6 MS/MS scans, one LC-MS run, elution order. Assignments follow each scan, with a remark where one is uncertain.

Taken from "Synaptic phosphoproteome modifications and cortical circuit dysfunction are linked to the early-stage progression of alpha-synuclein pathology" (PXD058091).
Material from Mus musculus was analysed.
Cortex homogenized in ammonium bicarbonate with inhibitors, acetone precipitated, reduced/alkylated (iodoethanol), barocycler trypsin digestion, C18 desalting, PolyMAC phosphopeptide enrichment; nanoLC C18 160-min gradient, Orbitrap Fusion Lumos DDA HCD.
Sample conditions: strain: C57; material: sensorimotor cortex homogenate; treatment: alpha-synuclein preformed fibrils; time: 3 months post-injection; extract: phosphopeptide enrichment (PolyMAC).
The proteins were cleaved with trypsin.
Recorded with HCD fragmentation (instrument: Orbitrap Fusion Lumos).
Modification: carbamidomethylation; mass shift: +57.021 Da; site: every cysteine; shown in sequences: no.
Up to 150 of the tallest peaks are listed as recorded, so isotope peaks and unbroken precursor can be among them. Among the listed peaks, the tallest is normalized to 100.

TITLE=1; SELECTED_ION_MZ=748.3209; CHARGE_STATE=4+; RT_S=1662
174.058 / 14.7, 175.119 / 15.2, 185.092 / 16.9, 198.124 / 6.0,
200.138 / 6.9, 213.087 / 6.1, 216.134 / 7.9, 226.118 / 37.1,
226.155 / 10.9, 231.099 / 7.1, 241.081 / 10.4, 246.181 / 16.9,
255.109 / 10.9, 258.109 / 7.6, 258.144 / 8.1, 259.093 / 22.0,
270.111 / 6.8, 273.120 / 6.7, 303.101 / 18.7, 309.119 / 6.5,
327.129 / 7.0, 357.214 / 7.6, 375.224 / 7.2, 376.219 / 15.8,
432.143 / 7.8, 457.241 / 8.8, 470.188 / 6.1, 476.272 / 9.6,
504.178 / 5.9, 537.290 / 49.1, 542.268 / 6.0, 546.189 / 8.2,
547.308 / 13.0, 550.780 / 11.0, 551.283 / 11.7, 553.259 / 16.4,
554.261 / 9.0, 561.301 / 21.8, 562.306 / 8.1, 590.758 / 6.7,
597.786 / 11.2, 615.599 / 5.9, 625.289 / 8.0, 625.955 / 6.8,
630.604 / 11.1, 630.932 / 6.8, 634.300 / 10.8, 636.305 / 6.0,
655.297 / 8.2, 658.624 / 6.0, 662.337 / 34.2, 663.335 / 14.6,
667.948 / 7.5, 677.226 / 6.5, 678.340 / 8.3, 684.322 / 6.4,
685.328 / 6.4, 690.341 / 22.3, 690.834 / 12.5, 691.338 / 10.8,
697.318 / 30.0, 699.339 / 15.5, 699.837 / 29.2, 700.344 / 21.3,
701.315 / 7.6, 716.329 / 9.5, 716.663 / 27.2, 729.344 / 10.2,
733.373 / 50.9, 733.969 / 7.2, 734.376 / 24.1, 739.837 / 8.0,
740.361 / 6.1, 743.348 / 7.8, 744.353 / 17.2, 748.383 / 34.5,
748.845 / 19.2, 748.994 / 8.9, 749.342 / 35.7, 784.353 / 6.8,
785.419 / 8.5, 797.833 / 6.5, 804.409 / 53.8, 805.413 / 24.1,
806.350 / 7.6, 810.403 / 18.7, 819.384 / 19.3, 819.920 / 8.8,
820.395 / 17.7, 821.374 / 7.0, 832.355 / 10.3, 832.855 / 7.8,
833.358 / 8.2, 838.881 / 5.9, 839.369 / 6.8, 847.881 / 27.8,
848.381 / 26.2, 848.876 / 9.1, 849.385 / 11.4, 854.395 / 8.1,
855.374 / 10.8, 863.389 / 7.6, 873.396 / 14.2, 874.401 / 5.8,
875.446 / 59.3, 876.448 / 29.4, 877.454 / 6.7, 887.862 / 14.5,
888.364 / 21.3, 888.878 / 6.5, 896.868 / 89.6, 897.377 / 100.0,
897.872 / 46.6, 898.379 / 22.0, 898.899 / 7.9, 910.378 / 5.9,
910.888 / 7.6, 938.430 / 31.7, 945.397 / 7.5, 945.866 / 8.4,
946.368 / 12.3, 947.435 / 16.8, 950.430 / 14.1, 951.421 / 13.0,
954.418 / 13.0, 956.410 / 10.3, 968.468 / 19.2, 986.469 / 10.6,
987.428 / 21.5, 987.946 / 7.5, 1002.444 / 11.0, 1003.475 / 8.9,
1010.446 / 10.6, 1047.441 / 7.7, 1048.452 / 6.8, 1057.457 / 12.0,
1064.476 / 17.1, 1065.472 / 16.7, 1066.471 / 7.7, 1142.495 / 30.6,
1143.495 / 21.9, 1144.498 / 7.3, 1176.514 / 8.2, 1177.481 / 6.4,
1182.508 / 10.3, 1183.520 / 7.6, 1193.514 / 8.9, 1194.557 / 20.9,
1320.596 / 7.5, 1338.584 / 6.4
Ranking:
- KAEGAGTEEEGT(+79.97)PKES(+79.97)EPQAAADATEVK (very high)
Matched intensity: 37%
Bond coverage: 15 of 27
Marked peaks:
185.092: b4-NH3++
200.138: b2
246.181: y2
258.109: int(AEG)
357.214: y3-H2O
375.224: y3
457.241: b5
476.272: y4
542.268: y11-NH3++
547.308: y5
550.780: y11++
551.283: y11++ M+1
554.261: int(PQAAAD)
662.337: y6
663.335: y6 M+1
684.322: b14-H3PO4++
733.373: y7
734.376: y7 M+1
744.353: b8
797.833: b15++
804.409: y8
805.413: y8 M+1
873.396: b9
874.401: b9 M+1
875.446: y9
876.448: y9 M+1
877.454: y9 M+2
896.868: b17-H3PO4++
897.377: b17-H3PO4++ M+1
897.872: b17-H3PO4++ M+2
898.379: b17-H3PO4++ M+3
945.397: b18-H3PO4++
1002.444: b10
1010.446: y19-H3PO4++
1142.495: b12-H3PO4
1143.495: b12-H3PO4 M+1
1144.498: b12-H3PO4 M+2

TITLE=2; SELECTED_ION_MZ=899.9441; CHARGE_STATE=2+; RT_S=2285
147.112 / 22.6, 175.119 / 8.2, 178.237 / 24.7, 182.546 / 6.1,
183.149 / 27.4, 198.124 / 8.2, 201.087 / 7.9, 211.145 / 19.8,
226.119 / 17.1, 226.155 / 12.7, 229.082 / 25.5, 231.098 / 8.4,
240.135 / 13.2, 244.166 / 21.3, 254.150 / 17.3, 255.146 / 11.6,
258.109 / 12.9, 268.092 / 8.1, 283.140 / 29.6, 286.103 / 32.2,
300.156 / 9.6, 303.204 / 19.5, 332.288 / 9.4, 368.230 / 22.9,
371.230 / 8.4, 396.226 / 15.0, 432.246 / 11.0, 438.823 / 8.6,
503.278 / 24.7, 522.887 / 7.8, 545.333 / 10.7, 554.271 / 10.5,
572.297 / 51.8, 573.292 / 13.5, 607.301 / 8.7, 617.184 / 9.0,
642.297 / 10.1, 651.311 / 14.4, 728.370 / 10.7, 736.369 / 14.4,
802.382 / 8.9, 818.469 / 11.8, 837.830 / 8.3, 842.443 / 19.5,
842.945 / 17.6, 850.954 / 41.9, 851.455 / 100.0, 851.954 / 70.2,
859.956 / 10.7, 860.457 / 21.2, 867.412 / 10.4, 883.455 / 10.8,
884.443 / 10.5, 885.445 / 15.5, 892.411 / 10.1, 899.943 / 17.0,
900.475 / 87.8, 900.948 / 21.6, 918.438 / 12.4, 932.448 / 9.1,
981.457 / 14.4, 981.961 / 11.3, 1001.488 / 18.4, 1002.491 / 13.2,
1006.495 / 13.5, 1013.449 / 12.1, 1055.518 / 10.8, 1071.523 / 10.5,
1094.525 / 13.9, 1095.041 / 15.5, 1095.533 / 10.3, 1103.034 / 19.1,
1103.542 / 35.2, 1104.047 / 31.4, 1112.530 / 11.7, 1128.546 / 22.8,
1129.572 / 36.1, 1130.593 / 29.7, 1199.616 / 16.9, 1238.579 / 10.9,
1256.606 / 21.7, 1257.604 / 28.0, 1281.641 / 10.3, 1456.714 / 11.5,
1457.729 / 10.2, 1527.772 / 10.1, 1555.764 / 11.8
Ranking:
- RMSKS(+79.97)PVDSSVLEGVK (very high)
Matched intensity: 15%
Bond coverage: 6 of 15
Marked peaks:
147.112: y1
303.204: y3
432.246: y4
503.278: b4
545.333: y5
572.297: b5-H3PO4
728.370: b14-H3PO4++
818.469: y8
850.954: parent-H3PO4++
883.455: b8-H3PO4
899.943: parent++

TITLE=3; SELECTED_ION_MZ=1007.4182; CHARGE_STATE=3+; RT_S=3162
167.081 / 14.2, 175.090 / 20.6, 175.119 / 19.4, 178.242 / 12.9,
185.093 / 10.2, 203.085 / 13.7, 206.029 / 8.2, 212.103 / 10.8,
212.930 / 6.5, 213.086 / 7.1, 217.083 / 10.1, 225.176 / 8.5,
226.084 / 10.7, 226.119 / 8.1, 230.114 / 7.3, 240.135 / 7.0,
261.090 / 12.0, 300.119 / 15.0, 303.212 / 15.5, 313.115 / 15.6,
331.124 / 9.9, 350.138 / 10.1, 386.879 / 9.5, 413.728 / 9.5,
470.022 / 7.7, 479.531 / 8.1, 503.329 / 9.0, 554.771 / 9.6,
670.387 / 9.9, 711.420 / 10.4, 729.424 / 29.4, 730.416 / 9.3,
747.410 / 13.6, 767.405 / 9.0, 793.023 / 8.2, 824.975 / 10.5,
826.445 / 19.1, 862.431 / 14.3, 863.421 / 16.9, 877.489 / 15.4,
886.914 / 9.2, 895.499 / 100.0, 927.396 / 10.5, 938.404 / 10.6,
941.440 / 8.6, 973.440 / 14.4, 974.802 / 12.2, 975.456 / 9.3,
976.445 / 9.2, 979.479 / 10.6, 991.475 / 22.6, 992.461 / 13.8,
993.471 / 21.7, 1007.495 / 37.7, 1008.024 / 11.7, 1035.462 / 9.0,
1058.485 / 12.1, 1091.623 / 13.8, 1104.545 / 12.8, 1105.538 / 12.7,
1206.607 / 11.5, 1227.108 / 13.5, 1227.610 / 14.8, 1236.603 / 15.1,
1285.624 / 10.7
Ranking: no peptide assigned

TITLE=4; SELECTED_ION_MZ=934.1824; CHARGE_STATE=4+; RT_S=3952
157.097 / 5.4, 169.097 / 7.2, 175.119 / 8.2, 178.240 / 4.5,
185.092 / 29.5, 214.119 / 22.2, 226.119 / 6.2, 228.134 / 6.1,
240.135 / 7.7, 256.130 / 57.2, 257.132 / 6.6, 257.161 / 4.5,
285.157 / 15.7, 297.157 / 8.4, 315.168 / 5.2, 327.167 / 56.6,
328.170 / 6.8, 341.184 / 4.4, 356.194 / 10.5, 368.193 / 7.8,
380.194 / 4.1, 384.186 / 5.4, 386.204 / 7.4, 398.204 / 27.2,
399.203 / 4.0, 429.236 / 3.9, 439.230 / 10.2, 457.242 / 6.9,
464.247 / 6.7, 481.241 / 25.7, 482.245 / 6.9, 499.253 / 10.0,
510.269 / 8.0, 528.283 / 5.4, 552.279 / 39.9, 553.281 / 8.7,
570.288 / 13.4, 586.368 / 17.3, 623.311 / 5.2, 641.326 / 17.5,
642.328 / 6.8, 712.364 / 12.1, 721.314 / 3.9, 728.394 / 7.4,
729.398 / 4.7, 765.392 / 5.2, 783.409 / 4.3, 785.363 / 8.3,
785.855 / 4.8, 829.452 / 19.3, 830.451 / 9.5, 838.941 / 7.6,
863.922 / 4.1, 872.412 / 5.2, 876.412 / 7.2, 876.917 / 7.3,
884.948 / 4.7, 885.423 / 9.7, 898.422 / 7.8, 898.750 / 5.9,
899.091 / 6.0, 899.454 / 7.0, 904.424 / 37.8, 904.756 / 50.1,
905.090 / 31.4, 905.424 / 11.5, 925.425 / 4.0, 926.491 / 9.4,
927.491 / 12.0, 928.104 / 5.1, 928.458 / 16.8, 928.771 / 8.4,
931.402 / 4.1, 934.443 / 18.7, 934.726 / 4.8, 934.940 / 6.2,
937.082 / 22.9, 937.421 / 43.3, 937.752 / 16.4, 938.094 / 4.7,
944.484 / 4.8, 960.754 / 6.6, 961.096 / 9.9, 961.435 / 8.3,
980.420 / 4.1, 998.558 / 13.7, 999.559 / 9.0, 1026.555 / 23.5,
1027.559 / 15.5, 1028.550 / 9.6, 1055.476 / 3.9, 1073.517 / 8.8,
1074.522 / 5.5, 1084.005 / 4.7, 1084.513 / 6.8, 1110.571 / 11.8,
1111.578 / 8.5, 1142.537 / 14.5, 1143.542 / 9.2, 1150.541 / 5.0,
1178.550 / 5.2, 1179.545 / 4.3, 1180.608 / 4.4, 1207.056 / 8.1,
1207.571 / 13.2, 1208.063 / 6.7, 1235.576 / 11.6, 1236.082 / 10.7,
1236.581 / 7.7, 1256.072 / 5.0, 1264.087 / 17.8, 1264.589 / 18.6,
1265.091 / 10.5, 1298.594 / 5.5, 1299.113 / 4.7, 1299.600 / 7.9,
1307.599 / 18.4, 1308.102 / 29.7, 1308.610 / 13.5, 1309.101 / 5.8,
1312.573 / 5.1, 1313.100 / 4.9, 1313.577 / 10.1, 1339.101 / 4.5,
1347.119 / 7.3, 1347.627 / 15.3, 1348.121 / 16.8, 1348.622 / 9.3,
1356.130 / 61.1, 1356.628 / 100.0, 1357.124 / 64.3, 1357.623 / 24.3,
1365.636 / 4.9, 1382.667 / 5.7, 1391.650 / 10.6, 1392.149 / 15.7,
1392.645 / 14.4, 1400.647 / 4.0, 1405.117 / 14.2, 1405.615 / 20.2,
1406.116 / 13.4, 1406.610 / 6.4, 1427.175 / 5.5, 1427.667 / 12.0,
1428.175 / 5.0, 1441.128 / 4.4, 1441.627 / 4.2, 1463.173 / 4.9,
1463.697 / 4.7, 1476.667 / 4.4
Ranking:
- (+42.01)-AAAAATAAAAAAPSGGGGGGEEERLEEKS(+79.97)EDQDLQGLR (very high)
Matched intensity: 63%
Bond coverage: 16 of 37
Marked peaks:
157.097: a2
169.097: int(AP)
175.119: y1
185.092: b2
214.119: int(AAA)
228.134: a3
240.135: int(AAP)
256.130: b3
257.132: b3 M+1
285.157: int(AAAA)
315.168: int(AAAT)
327.167: b4
328.170: b4 M+1
380.194: b5-H2O
398.204: b5
399.203: b5 M+1
481.241: b6-H2O
482.245: b6-H2O M+1
499.253: b6
552.279: b7-H2O
553.281: b7-H2O M+1
570.288: b7
586.368: y5
623.311: b8-H2O
641.326: b8
642.328: b8 M+1
712.364: b9
765.392: b10-H2O
783.409: b10
829.452: y7
830.451: y7 M+1
899.454: y15-H3PO4++
937.082: y26+++
937.421: y26+++ M+1
937.752: y26+++ M+2
938.094: y26+++ M+3
944.484: y8
960.754: y27+++
961.096: y27+++ M+1
961.435: y27+++ M+2
1055.476: y31+++
1073.517: y9
1074.522: y9 M+1
1142.537: y10-H3PO4
1143.542: y10-H3PO4 M+1
1178.550: y21-H3PO4++
1207.056: y22-H3PO4++
1235.576: y23-H3PO4++
1236.082: y23-H3PO4++ M+1
1236.581: y23-H3PO4++ M+2
1264.087: y24-H3PO4++
1264.589: y24-H3PO4++ M+1
1265.091: y24-H3PO4++ M+2
1307.599: y25-H3PO4++
1308.102: y25-H3PO4++ M+1
1308.610: y25-H3PO4++ M+2
1309.101: y25-H3PO4++ M+3
1356.130: y26-H3PO4++
1356.628: y26-H3PO4++ M+1
1357.124: y26-H3PO4++ M+2
1357.623: y26-H3PO4++ M+3
1391.650: y27-H3PO4++
1392.149: y27-H3PO4++ M+1
1392.645: y27-H3PO4++ M+2
1405.117: y26++
1405.615: y26++ M+1
1406.116: y26++ M+2
1406.610: y26++ M+3
1427.175: y28-H3PO4++
1427.667: y28-H3PO4++ M+1
1428.175: y28-H3PO4++ M+2

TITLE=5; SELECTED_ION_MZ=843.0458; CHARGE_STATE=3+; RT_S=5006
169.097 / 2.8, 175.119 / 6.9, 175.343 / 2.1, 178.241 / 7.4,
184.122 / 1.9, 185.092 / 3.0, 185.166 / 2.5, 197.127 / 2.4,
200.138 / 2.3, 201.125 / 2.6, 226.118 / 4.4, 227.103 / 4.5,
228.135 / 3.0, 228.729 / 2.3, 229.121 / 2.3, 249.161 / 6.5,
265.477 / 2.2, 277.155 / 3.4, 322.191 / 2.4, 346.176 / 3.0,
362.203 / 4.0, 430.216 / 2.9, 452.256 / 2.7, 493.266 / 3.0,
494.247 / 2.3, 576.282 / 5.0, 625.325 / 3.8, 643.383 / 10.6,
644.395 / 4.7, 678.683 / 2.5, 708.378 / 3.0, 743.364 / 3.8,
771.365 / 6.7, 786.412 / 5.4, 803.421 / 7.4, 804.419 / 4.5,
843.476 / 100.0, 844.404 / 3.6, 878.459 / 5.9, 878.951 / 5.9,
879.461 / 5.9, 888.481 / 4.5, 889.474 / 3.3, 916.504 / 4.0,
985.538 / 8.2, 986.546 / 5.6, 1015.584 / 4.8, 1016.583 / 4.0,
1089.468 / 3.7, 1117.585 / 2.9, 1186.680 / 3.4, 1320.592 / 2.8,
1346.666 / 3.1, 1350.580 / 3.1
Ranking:
- YLS(+79.97)FT(+79.97)PPEKDGFPSGTPALNTK (high)
Matched intensity: 18%
Bond coverage: 6 of 21
Marked peaks:
249.161: a2
277.155: b2
322.191: y6++
346.176: b3-H3PO4
362.203: y3
493.266: y10++
643.383: y6
878.459: y17++
888.481: y9
985.538: y10
986.546: y10 M+1

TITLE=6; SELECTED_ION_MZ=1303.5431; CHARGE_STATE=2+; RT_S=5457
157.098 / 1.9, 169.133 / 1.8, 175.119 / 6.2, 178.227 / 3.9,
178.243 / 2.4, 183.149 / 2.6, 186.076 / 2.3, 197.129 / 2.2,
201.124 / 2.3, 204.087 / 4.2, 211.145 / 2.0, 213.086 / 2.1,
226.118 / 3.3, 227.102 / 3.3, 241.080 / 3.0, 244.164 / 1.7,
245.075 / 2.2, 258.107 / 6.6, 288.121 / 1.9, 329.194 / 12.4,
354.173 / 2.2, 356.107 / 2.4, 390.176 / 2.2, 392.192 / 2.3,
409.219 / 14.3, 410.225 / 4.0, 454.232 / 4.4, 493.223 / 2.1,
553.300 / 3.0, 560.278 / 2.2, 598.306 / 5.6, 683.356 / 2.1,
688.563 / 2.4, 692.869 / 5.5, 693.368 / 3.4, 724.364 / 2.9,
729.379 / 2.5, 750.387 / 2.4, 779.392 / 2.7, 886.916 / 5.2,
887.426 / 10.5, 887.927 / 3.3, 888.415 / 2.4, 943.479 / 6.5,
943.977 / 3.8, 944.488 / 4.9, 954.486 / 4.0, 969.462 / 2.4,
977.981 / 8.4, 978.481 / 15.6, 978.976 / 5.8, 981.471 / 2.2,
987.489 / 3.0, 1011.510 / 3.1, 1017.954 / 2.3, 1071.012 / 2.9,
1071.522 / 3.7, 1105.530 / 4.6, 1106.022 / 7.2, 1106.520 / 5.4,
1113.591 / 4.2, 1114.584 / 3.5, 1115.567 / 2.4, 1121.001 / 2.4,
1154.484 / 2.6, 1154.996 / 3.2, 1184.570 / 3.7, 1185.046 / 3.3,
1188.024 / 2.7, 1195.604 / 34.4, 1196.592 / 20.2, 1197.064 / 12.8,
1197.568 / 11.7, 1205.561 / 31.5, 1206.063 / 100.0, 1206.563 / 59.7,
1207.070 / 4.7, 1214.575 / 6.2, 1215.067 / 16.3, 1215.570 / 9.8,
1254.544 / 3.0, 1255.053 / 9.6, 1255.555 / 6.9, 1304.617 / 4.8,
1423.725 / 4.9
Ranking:
- AES(+79.97)ADS(+79.97)LGSEDRDLLYSIDAYR (high)
Matched intensity: 19%
Bond coverage: 9 of 21
Marked peaks:
175.119: y1
392.192: y3-NH3
409.219: y3
410.225: y3 M+1
692.869: y11++
693.368: y11++ M+1
724.364: y6
750.387: y12++
886.916: y15++
887.426: y7
943.479: y16++
943.977: y16++ M+1
977.981: y17-H3PO4++
978.481: y17-H3PO4++ M+1
978.976: y17-H3PO4++ M+2
1017.954: y17-H2O++
1071.012: y19-H3PO4++
1071.522: y19-H3PO4++ M+1
1113.591: y9
1114.584: y9 M+1
1254.544: parent-H3PO4++